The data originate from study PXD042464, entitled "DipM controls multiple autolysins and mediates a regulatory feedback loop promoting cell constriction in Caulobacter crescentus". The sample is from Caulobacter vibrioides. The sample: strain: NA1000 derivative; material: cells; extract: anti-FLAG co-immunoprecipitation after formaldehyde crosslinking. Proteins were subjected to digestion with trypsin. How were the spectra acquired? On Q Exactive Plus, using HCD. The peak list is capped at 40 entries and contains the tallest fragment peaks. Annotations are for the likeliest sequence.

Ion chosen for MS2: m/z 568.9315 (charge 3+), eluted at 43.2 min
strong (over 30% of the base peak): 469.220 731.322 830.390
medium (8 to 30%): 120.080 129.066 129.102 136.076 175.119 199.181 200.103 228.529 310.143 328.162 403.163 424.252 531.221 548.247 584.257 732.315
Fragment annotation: 175.119 (y1), 469.220 (y3), 584.257 (y4), 731.322 (y5), 830.390 (y6), 548.247 (b5), 403.163 (b4-17), 531.221 (b5-17), 129.066 (internal GA), 200.103 (internal AQ), 328.162 (internal QAQ), 120.080 (F immonium), 136.076 (Y immonium)
Rank 1: QYGAQAQQVFDMYR - strong
Mods: none
Elemental formula: C75H109N21O23S
Error: +0.0 ppm
Cleavages seen: 6 of 13
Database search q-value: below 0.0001
Protein's organism: Caulobacter vibrioides
Neutral mass: 1703.773 Da